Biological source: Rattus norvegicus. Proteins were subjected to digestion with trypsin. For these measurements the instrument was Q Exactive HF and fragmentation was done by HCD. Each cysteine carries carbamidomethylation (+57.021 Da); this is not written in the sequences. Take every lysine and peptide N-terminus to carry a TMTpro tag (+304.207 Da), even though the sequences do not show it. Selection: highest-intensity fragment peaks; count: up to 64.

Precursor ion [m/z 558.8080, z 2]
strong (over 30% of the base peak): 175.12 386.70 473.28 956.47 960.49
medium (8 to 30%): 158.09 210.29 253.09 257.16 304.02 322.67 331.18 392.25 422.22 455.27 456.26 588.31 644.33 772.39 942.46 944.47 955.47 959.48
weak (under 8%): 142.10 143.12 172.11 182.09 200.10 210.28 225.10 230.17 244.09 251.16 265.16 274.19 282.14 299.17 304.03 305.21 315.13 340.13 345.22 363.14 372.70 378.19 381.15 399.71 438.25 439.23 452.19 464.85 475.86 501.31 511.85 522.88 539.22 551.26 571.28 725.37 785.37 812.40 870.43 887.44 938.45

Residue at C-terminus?
Residue: arginine (R).

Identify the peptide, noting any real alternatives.
SHDQAVR
How sure: very high
Alternatives: -

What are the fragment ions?
  158.09 y1-NH3
  172.11 int QA-CO
  175.12 y1
  200.10 int QA
  225.10 int HD-CO
  244.09 int DQ
  253.09 int HD
  257.16 y2-NH3
  274.19 y2
  299.17 int QAV
  305.21 whole tag
  315.13 int DQA
  345.22 y3
  378.19 b4-NH3 2+
  381.15 int HDQ
  386.70 b4 2+
  392.25 b1
  422.22 b5 2+
  452.19 int HDQA
  455.27 y4-H2O
  456.26 y4-NH3
  473.28 y4
  501.31 a2
  571.28 y5-NH3
  588.31 y5
  644.33 b3
  725.37 y6
  772.39 b4

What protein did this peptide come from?
Leukotriene A-4 hydrolase (Lta4h, P30349), residues 581 to 587.

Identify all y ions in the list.
y1, y2, y3, y4, y5 and y6.

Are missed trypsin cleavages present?
Zero.

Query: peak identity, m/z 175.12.
The identity of the m/z 175.12 peak is y1: the last residue (R), charge 1+.